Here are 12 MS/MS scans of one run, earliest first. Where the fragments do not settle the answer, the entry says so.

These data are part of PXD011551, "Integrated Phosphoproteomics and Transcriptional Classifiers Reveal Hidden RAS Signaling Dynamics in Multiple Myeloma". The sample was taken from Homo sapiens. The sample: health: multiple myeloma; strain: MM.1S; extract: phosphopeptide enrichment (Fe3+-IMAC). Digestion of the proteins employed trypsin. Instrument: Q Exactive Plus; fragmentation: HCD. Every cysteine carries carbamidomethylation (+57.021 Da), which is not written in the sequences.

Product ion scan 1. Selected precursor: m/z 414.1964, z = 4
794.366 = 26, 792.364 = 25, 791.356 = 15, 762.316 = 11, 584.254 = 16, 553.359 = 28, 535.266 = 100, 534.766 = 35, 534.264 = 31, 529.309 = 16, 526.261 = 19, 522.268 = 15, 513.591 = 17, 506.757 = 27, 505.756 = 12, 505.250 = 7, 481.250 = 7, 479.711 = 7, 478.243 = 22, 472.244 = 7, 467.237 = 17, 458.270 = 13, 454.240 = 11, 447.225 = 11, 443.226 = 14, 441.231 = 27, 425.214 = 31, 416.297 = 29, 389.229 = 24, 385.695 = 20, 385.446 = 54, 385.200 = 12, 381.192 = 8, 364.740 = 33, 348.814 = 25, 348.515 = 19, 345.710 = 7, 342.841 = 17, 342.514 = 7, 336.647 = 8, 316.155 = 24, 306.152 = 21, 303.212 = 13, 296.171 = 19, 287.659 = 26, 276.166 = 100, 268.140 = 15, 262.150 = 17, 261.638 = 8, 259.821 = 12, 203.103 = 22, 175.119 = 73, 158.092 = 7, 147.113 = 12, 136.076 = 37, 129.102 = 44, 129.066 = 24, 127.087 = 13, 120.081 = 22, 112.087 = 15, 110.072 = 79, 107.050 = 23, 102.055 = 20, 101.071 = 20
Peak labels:
| m/z | ion |
|---|---|
| 175.119 | y1 +R |
| 303.212 | y2 +K |
| 416.297 | y3 +L |
| 553.359 | y4 +H |
| 345.710 | y5++ +H |
| 389.229 | y6++ +S |
| 259.821 | y6+++ |
| 158.092 | y1-NH3 |
| 481.250 | y8-H3PO4++ |
| 268.140 | b2-NH3 |
| 101.071 | a1 |
| 467.237 | int. RFY |
| 110.072 | H immonium |
| 112.087 | R-NH3 immonium |
| 120.081 | F immonium |
| 136.076 | Y immonium |
Peptide matches:
1. QRFYS[Phospho]DSHHLKR 65%
2. QRFY[Phospho]SDSHHLKR 20%
3. QRFYSDS[Phospho]HHLKR 10%
The peaks do not settle the modification site.

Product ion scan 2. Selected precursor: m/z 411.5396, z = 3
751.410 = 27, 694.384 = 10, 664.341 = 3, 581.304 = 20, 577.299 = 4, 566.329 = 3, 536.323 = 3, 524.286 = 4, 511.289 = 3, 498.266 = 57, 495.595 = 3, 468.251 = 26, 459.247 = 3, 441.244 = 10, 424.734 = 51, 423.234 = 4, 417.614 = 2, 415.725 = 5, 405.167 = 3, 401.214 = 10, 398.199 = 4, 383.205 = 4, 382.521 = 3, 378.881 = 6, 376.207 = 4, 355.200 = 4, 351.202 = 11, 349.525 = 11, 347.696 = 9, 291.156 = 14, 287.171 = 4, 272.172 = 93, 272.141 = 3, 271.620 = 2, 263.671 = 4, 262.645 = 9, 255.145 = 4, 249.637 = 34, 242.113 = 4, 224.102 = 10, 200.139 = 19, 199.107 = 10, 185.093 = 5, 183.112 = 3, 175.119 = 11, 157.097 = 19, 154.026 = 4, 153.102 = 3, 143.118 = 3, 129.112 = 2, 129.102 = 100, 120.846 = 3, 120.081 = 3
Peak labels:
| m/z | ion |
|---|---|
| 175.119 | y1 +R |
| 272.172 | y2 +P |
| 401.214 | y3 +E |
| 498.266 | y4 +P |
| 249.637 | y4++ |
| 200.139 | b2 +AK |
| 287.171 | b3 +S |
| 441.244 | b5 +PG |
| 255.145 | y2-NH3 |
| 383.205 | y3-H2O |
| 581.304 | y5-H3PO4 |
| 291.156 | y5-H3PO4++ |
| 694.384 | y6-H3PO4 |
| 347.696 | y6-H3PO4++ |
| 751.410 | y7-H3PO4 |
| 376.207 | y7-H3PO4++ |
| 424.734 | y8-H3PO4++ |
| 468.251 | y9-H3PO4++ |
| 183.112 | b2-NH3 |
| 423.234 | b5-H2O |
| 536.323 | b6-H2O |
| 378.881 | precursor-H3PO4+++ |
| 157.097 | int. SP-CO |
| 185.093 | int. SP |
| 224.102 | int. SPG-H2O |
| 242.113 | int. SPG |
| 355.200 | int. SPGL |
| 129.112 | R immonium |
Peptide matches:
1. AKSPGLT[Phospho]PEPR 99%
Mods: phosphorylation on T7
Order not shown by the fragments: A1-K2, P4-G5, L6-T7

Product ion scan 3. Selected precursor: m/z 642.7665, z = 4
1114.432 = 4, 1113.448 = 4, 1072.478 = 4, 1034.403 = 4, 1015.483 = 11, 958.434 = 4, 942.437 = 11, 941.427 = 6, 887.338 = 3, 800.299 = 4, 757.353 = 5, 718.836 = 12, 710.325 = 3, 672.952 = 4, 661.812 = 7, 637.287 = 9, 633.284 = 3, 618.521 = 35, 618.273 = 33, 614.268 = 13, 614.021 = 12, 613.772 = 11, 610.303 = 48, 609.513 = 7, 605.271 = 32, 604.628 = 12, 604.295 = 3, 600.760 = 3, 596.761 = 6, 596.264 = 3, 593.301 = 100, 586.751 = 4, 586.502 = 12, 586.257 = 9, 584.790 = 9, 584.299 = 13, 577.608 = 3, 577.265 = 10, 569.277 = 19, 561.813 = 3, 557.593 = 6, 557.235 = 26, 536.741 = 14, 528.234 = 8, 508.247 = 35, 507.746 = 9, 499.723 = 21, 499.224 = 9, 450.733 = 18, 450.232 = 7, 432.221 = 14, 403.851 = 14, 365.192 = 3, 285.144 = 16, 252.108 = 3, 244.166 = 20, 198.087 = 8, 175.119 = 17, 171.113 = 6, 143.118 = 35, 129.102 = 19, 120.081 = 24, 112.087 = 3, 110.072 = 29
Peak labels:
| m/z | ion |
|---|---|
| 175.119 | y1 +R |
| 432.221 | y3 +QE |
| 569.277 | y4 +H |
| 285.144 | y4++ |
| 757.353 | y6 +ST |
| 958.434 | y8 +SN |
| 1072.478 | y9 +N |
| 536.741 | y9++ |
| 605.271 | y10++ +H |
| 403.851 | y10+++ |
| 661.812 | y11++ +L |
| 718.836 | y12++ +N |
| 557.593 | y14+++ +SF |
| 528.234 | y9-NH3++ |
| 596.264 | y10-H2O++ |
| 596.761 | y10-NH3++ |
| 710.325 | y12-NH3++ |
| 198.087 | b3-H3PO4 |
| 800.299 | b8-H3PO4 |
| 887.338 | b9-H3PO4 |
| 1034.403 | b10-H3PO4 |
| 618.273 | precursor-H3PO4++++ |
| 365.192 | int. NLH |
| 110.072 | H immonium |
| 112.087 | R-NH3 immonium |
| 120.081 | F immonium |
| 618.521 | precursor-H3PO4++++ iso1 |
Peptide matches:
1. AGS[Phospho]EKDDDSFNLHNSNSTHQER 75%
2. AGSEKDDDS[Phospho]FNLHNSNSTHQER 25%
The peaks do not settle the modification site.

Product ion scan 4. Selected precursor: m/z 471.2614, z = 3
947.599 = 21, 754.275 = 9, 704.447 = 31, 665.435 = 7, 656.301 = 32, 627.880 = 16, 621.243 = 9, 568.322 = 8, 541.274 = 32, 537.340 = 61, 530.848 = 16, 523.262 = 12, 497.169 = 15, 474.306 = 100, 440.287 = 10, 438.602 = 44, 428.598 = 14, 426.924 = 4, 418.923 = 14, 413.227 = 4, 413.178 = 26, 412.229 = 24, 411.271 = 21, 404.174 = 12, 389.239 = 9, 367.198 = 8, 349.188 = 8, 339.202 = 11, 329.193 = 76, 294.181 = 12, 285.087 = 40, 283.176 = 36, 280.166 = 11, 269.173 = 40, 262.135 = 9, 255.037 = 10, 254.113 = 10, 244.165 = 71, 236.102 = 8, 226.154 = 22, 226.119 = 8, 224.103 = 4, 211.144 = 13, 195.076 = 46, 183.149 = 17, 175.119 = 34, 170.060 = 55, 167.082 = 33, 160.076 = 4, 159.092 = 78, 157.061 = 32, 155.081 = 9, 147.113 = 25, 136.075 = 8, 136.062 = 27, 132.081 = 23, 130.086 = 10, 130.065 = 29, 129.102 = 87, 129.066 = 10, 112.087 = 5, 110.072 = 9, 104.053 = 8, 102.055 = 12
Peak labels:
| m/z | ion |
|---|---|
| 147.113 | y1 +K |
| 244.165 | y2 +P |
| 440.287 | y4 +PV |
| 537.340 | y5 +P |
| 269.173 | y5++ |
| 665.435 | y6 +K |
| 947.599 | y9 +PGK |
| 474.306 | y9++ |
| 530.848 | y10++ +L |
| 255.037 | b2 +SS[Phospho] |
| 129.102 | y1-H2O |
| 130.086 | y1-NH3 |
| 226.154 | y2-H2O |
| 157.061 | b2-H3PO4 |
| 254.113 | b3-H3PO4 |
| 367.198 | b4-H3PO4 |
| 389.239 | b8-H3PO4++ |
| 438.602 | precursor-H3PO4+++ |
| 283.176 | int. PGK |
| 294.181 | int. PPV |
| 411.271 | int. PGKK |
Peptide matches:
1. SS[Phospho]PLPGKKPPVPK 65%
2. S[Phospho]SPLPGKKPPVPK 30%
The peaks do not settle the modification site.

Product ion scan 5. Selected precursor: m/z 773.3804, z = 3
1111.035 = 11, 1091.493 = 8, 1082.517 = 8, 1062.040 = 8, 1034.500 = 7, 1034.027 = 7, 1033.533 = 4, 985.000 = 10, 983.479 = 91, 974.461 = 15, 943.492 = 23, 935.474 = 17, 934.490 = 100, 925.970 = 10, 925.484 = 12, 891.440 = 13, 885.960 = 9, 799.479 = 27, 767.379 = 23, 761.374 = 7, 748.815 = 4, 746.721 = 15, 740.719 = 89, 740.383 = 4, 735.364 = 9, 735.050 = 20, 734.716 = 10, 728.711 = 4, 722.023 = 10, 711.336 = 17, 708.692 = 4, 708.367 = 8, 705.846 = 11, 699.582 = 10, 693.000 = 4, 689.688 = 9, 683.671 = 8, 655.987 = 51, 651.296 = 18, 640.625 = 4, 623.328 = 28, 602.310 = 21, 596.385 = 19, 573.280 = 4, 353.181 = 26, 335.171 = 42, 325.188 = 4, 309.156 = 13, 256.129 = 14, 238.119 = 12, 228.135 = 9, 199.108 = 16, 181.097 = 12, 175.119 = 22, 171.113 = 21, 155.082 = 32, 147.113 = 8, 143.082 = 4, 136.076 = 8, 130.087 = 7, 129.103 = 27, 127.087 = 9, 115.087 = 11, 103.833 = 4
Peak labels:
| m/z | ion |
|---|---|
| 175.119 | y1 +R |
| 799.479 | y8 |
| 705.846 | y14++ |
| 891.440 | y18++ |
| 983.479 | y20++ +PS |
| 722.023 | y22+++ +PT |
| 1111.035 | y23++ +G |
| 155.082 | b2 +PG |
| 353.181 | b4 +PT |
| 885.960 | y19-H3PO4++ |
| 934.490 | y20-H3PO4++ |
| 1033.533 | y22-H3PO4++ |
| 335.171 | b4-H2O |
| 711.336 | b16-H3PO4++ |
| 127.087 | a2 |
| 325.188 | a4 |
| 740.719 | precursor-H3PO4+++ |
| 767.379 | precursor-H2O+++ |
| 115.087 | int. AA-CO |
| 143.082 | int. AA |
| 171.113 | int. AV |
| 181.097 | int. PT-H2O |
| 199.108 | int. PT |
| 238.119 | int. GPT-H2O |
| 256.129 | int. GPT |
| 1034.027 | y22-H3PO4++ iso1 |
Peptide matches:
1. PGPTPSGTNVGSSGRS[Phospho]PSKAVAAR 75%
2. PGPTPSGTNVGSS[Phospho]GRSPSKAVAAR 5%
3. none of these 20%
The peaks do not settle the modification site.

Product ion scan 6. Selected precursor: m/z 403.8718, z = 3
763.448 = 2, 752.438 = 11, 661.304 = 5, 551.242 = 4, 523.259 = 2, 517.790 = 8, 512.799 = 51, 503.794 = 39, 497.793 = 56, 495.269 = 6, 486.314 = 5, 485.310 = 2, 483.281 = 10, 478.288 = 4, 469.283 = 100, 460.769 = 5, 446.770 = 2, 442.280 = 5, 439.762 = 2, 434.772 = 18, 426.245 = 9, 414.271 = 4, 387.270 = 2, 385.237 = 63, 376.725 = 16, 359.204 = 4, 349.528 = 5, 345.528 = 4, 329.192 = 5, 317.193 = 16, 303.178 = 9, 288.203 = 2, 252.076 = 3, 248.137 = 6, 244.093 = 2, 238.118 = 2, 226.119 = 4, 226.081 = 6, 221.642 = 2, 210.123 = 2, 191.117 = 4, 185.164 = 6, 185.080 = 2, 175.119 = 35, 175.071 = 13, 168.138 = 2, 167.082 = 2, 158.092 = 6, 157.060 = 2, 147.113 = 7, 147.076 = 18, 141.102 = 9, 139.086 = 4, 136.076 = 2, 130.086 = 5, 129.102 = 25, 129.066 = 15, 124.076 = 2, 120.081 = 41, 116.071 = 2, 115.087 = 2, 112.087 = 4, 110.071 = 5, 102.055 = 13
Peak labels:
| m/z | ion |
|---|---|
| 175.119 | y1 +R |
| 288.203 | y2 +L |
| 387.270 | y3 +V |
| 385.237 | y6++ +PRE |
| 434.772 | y7++ +V |
| 175.071 | b2 +SS |
| 158.092 | y1-NH3 |
| 752.438 | y6-NH3 |
| 376.725 | y6-NH3++ |
| 469.283 | y8-H3PO4++ |
| 512.799 | y9-H3PO4++ |
| 157.060 | b2-H2O |
| 244.093 | b3-H3PO4 |
| 147.076 | a2 |
| 102.055 | E immonium |
| 112.087 | R-NH3 immonium |
Peptide matches:
1. SSS[Phospho]VPREVLR 98%
Mods: phosphorylation on S3
Order not shown by the fragments: P5-E7

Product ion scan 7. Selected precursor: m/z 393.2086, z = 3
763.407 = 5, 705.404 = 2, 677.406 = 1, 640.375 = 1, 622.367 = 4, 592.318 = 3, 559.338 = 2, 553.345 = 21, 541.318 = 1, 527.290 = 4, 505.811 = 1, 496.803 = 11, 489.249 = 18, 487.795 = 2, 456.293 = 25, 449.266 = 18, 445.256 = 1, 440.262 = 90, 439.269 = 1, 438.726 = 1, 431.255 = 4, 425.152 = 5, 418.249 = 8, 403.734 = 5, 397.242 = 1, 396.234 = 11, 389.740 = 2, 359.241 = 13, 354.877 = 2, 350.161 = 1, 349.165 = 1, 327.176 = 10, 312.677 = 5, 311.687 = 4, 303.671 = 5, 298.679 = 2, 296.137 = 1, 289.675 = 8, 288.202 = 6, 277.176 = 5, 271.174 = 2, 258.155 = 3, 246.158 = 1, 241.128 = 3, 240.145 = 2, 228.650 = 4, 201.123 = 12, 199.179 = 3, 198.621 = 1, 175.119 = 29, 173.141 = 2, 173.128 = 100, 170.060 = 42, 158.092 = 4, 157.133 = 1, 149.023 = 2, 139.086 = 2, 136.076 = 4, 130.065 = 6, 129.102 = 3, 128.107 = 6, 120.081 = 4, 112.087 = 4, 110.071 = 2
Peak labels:
| m/z | ion |
|---|---|
| 175.119 | y1 +R |
| 288.202 | y2 +I |
| 359.241 | y3 +A |
| 456.293 | y4 +P |
| 228.650 | y4++ |
| 553.345 | y5 +P |
| 277.176 | y5++ |
| 438.726 | y7++ +RS[Phospho] |
| 489.249 | y8++ +T |
| 201.123 | b2 +SL |
| 158.092 | y1-NH3 |
| 271.174 | y2-NH3 |
| 439.269 | y4-NH3 |
| 622.367 | y6-H3PO4 |
| 311.687 | y6-H3PO4++ |
| 389.740 | y7-H3PO4++ |
| 496.803 | y9-H3PO4++ |
| 440.262 | b4-H2O |
| 527.290 | b5-H3PO4 |
| 312.677 | b6-H3PO4++ |
| 173.128 | a2 |
| 240.145 | int. TR-H2O |
| 258.155 | int. TR |
| 425.152 | int. TRS[Phospho] |
| 112.087 | R-NH3 immonium |
Peptide matches:
1. SLTRS[Phospho]PPAIR 99%
Mods: phosphorylation on S5
Order not shown by the fragments: S1-L2, R4-S5

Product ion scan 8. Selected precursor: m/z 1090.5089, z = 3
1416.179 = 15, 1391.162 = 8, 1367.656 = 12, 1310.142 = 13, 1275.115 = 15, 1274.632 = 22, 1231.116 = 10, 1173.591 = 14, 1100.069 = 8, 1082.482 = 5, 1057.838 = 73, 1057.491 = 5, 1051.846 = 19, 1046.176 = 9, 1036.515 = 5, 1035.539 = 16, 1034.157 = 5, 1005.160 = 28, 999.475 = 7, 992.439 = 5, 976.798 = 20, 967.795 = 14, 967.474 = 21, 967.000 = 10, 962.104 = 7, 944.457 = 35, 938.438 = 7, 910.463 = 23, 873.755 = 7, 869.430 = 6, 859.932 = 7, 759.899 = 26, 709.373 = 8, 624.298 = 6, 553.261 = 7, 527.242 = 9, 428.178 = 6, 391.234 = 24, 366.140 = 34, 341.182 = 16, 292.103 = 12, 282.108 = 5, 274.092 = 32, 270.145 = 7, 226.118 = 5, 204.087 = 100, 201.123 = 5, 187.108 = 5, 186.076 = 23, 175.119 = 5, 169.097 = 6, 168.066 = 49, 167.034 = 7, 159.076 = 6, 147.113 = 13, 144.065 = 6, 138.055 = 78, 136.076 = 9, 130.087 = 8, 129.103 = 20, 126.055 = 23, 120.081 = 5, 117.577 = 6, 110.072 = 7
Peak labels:
| m/z | ion |
|---|---|
| 147.113 | y1 +K |
| 391.234 | y3 +PF |
| 709.373 | y13++ |
| 759.899 | y14++ +T |
| 859.932 | y16++ +AE |
| 910.463 | y17++ +T |
| 967.000 | y18++ +I |
| 1035.539 | y19++ +H |
| 1100.069 | y20++ +E |
| 1173.591 | y21++ +F |
| 1231.116 | y22++ +D |
| 1274.632 | y23++ +S |
| 1310.142 | y24++ +A |
| 1367.656 | y25++ +D |
| 1416.179 | y26++ +P |
| 159.076 | b2 +AS |
| 129.103 | y1-H2O |
| 130.087 | y1-NH3 |
| 341.182 | b4-H3PO4 |
| 553.261 | b6-H3PO4 |
| 624.298 | b7-H3PO4 |
| 1391.162 | b27-H3PO4++ |
| 1057.838 | precursor-H3PO4+++ |
| 110.072 | H immonium |
| 120.081 | F immonium |
Peptide matches:
1. ASLS[Phospho]PDASDFEHITAETPSRPLSSTSNPFK 95%
2. AS[Phospho]LSPDASDFEHITAETPSRPLSSTSNPFK 5%
The peaks do not settle the modification site.
Mods: phosphorylation on S4
Order not shown by the fragments: A1-S2, L3-S4, A15-E16, P18-N27, P28-F29

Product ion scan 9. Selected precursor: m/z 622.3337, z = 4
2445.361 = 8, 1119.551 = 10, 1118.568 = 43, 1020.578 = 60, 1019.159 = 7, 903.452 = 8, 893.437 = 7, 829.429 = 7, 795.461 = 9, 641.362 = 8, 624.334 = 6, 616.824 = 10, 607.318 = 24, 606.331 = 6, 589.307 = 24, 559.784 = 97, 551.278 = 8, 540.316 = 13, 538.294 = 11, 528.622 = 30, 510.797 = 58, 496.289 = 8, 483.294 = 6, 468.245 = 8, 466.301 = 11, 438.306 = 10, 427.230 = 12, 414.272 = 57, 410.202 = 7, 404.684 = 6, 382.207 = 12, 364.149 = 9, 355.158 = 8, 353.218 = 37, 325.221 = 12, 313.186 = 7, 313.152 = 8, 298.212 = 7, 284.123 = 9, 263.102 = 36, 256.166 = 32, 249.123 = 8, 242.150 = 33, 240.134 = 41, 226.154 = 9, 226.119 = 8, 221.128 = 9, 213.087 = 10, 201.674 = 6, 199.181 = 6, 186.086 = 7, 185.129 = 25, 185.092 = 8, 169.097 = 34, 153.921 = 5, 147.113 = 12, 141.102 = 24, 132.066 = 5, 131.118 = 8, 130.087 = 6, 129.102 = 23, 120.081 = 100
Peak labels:
| m/z | ion |
|---|---|
| 147.113 | y1 +K |
| 414.272 | y4 +PGL |
| 1118.568 | y11 |
| 559.784 | y11++ |
| 528.622 | y16+++ |
| 242.150 | b2 +LQ |
| 313.186 | b3 +A |
| 427.230 | b4 +N |
| 540.316 | b5 +L |
| 641.362 | b6 +T |
| 903.452 | b8 +FD |
| 129.102 | y1-H2O |
| 130.087 | y1-NH3 |
| 483.294 | y5-H3PO4 |
| 1020.578 | y11-H3PO4 |
| 510.797 | y11-H3PO4++ |
| 607.318 | y12-H2O++ |
| 410.202 | b4-NH3 |
| 624.334 | b6-NH3 |
| 141.102 | int. PA-CO |
| 169.097 | int. PA |
| 185.092 | int. SP |
| 185.129 | int. AL |
| 186.086 | int. AN |
| 213.087 | int. DP |
| 221.128 | int. TF-CO |
| 226.119 | int. PGA |
| 226.154 | int. PK |
| 240.134 | int. PAA |
| 249.123 | int. TF |
| 256.166 | int. AAL |
| 263.102 | int. FD |
| 284.123 | int. DPA |
| 298.212 | int. ALL |
| 313.152 | int. PGAS |
| 353.218 | int. PAAL |
| 355.158 | int. DPAA |
| 364.149 | int. TFD |
| 466.301 | int. PAALL |
| 538.294 | int. PGASPK |
| 120.081 | F immonium |
Peptide matches:
1. LQANLTFDPAALLPGASPKS[Phospho]PGLK 65%
2. LQANLTFDPAALLPGAS[Phospho]PKSPGLK 20%
The peaks do not settle the modification site.

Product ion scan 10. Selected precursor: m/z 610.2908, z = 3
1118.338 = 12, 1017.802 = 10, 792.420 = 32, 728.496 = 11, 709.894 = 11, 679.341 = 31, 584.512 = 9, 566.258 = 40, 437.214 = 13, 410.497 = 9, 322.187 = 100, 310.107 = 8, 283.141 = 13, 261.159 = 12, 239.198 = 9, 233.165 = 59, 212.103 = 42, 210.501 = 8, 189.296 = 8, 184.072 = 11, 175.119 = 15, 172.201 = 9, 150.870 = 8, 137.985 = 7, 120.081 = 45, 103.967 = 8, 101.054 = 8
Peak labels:
| m/z | ion |
|---|---|
| 175.119 | y1 +R |
| 322.187 | y2 +F |
| 437.214 | y3 +D |
| 566.258 | y4 +E |
| 679.341 | y5 +L |
| 792.420 | y6 +L |
| 261.159 | b2 +LF |
| 233.165 | a2 |
| 212.103 | int. PN |
| 283.141 | int. PNA |
| 120.081 | F immonium |
Peptide matches:
1. LFPNATS[Phospho]PELLEDFR 85%
2. LFPNAT[Phospho]SPELLEDFR 15%
The peaks do not settle the modification site.
Mods: phosphorylation on S7
Order not shown by the fragments: L1-F2, P3-E9

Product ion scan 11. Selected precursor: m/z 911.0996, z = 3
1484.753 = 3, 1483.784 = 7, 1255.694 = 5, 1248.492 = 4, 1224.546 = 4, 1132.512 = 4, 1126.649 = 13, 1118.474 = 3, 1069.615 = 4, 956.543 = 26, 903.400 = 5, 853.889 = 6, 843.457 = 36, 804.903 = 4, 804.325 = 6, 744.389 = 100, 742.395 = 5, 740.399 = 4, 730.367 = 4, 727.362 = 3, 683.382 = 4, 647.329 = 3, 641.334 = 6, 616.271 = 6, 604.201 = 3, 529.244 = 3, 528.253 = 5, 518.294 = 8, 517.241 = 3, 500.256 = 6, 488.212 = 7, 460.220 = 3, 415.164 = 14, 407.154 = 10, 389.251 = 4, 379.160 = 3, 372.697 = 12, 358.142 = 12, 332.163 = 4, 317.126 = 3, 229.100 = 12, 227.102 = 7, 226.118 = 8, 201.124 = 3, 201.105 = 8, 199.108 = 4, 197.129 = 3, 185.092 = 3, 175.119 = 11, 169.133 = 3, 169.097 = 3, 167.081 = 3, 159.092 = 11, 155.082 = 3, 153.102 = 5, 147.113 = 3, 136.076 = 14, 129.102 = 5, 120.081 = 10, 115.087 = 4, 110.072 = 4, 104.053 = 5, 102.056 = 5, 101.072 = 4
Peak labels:
| m/z | ion |
|---|---|
| 175.119 | y1 +R |
| 389.251 | y3 +TL |
| 518.294 | y4 +E |
| 647.329 | y5 +E |
| 744.389 | y6 +P |
| 372.697 | y6++ |
| 843.457 | y7 +V |
| 956.543 | y8 +L |
| 1069.615 | y9 +L |
| 1126.649 | y10 +G |
| 1255.694 | y11 +E |
| 1483.784 | y13 +PM |
| 742.395 | y13++ |
| 604.201 | b5 |
| 1248.492 | b12 |
| 727.362 | y6-NH3 |
| 407.154 | b4-H3PO4 |
| 169.097 | int. AP |
| 169.133 | int. VP-CO |
| 197.129 | int. VP |
| 199.108 | int. PE-CO |
| 201.105 | int. PM-CO |
| 201.124 | int. VT |
| 226.118 | int. GAP |
| 227.102 | int. PE |
| 229.100 | int. PM |
| 317.126 | int. QGM |
| 332.163 | int. MVT |
| 358.142 | int. PME |
| 415.164 | int. PMEG |
| 528.253 | int. PMEGL |
| 641.334 | int. PMEGLL |
| 101.072 | Q immonium |
| 102.056 | E immonium |
| 104.053 | M immonium |
| 136.076 | Y immonium |
Peptide matches:
1. S[Phospho]SSYVQGMVTGAPMEGLLVPEETLR 40%
2. SSS[Phospho]YVQGMVTGAPMEGLLVPEETLR 30%
3. SS[Phospho]SYVQGMVTGAPMEGLLVPEETLR 20%
The peaks do not settle the modification site.

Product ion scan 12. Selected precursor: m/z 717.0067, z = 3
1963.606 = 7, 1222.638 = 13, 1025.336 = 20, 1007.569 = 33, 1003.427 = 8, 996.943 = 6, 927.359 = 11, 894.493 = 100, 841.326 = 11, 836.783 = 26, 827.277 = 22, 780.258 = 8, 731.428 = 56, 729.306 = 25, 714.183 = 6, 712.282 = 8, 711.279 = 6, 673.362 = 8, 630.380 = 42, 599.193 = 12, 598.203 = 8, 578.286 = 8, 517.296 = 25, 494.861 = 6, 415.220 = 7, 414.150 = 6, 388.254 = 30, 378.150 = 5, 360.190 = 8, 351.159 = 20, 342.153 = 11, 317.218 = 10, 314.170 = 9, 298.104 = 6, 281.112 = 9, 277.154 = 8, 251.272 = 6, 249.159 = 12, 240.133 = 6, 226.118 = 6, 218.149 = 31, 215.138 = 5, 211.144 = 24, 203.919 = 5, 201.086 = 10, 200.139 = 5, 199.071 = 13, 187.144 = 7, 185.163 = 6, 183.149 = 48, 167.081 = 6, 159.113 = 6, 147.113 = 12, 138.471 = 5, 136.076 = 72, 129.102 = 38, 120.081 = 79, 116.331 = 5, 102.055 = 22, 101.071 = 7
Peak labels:
| m/z | ion |
|---|---|
| 147.113 | y1 +K |
| 218.149 | y2 +A |
| 317.218 | y3 +V |
| 159.113 | y3++ |
| 388.254 | y4 +A |
| 517.296 | y5 +E |
| 630.380 | y6 +I |
| 731.428 | y7 +T |
| 894.493 | y8 +Y |
| 1007.569 | y9 +I |
| 827.277 | b7 |
| 129.102 | y1-H2O |
| 200.139 | y2-H2O |
| 199.071 | b2-NH3 |
| 729.306 | b7-H3PO4 |
| 1025.336 | b9-H2O |
| 101.071 | a1 |
| 187.144 | int. TI-CO |
| 201.086 | int. EA |
| 215.138 | int. TI |
| 249.159 | int. IY-CO |
| 277.154 | int. IY |
| 314.170 | int. IEA |
| 415.220 | int. TIEA |
| 102.055 | E immonium |
| 136.076 | Y immonium |
Peptide matches:
1. QSS[Phospho]ESDIESVIYTIEAVAK 50%
2. QSSES[Phospho]DIESVIYTIEAVAK 40%
The peaks do not settle the modification site.